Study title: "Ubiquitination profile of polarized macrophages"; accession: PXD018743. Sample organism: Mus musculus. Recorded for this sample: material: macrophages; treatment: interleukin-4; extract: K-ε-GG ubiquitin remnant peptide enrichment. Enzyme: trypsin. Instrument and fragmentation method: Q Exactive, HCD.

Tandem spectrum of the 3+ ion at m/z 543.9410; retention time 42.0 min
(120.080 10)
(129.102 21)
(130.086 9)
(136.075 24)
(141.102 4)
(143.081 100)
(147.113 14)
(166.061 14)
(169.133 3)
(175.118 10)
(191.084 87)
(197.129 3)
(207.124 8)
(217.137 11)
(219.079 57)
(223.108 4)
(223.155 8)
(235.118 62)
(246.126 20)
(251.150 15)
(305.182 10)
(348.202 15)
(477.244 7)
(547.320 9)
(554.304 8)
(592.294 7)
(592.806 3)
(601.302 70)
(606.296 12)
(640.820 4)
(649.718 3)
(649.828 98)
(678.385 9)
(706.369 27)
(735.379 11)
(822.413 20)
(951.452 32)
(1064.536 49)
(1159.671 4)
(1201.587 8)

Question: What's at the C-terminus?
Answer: K (lysine).

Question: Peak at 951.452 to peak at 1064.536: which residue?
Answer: Observed 113.084, residue mass 113.084, matched to leucine or isoleucine (L/I).

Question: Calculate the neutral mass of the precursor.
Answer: (m/z − 1.00728) × 3 = 1628.801 Da.

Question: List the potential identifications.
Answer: SMIPHLESGMK[+114.0429]SAK
Confidence: 99%

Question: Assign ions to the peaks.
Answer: y1-H2O at 129.10, y1-NH3 at 130.09, y1 at 147.11, a2 at 191.08, PH-CO internal at 207.12, b2 at 219.08, HL-CO internal at 223.16, PH internal at 235.12, HL internal at 251.15, y3 at 305.18, IPH internal at 348.20, PHLE internal at 477.24, y4 at 547.32, y10-H2O++ at 592.29, y10++ at 601.30, y11-H2O++ at 640.82, y11++ at 649.83, y12++ at 706.37, y6 at 735.38, y7 at 822.41, y8 at 951.45, y9 at 1064.54, y10 at 1201.59

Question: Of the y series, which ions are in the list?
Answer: y1, y3, y4, y6, y7, y8, y9, y10, y11 and y12.

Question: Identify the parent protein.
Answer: Regulator of G-protein signaling 1 (Rgs1, Q9JL25), residues 56 to 69.